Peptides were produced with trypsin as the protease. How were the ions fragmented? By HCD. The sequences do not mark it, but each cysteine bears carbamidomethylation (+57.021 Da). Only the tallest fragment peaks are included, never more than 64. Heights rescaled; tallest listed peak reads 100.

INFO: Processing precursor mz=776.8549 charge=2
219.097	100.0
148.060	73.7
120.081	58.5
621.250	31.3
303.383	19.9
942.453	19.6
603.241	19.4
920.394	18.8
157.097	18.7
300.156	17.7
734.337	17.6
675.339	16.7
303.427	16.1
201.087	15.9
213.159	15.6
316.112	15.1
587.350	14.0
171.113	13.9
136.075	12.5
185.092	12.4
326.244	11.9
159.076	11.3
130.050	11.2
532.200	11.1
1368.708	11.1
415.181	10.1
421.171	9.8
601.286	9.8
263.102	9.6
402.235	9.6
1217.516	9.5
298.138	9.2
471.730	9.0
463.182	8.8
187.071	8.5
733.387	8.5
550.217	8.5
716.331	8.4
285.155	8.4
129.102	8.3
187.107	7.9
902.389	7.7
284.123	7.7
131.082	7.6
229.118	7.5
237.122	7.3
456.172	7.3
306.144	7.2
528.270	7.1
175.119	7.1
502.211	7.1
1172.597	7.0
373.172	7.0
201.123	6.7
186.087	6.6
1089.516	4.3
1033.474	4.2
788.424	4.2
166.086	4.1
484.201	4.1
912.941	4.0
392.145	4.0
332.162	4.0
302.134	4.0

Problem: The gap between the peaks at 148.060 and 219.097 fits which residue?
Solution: The gap amounts to 71.037; the matching residue is alanine (A) at residue mass 71.037.

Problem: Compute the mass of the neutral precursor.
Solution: Neutral mass: 1551.695 Da; formula: (m/z − 1.00728) × 2.

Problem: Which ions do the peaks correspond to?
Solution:
- y1, 148.060
- y2, 219.097
- b2, 159.076
- b3, 306.144
- b4, 421.171
- b5, 550.217
- b6, 621.250
- b7, 734.337
- b9, 920.394
- b10, 1033.474
- y1-H2O, 130.050
- y2-H2O, 201.087
- y3-H2O, 300.156
- y5-H2O, 502.211
- b5-H2O, 532.200
- b6-H2O, 603.241
- b9-H2O, 902.389
- a2, 131.082
- IG internal, 171.113
- GE internal, 187.071
- SV internal, 187.107
- LD-CO internal, 201.123
- LD internal, 229.118
- FD internal, 263.102
- DSV-H2O internal, 284.123
- DSV internal, 302.134
- DEA internal, 316.112
- DSVA internal, 373.172
- FDE internal, 392.145
- GELD internal, 415.181
- AFDE internal, 463.182
- imm(F), 120.081

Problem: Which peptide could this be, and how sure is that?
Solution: SAFDEAIGELDSVAE
ID confidence: 99%

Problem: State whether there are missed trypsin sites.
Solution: No missed cleavages.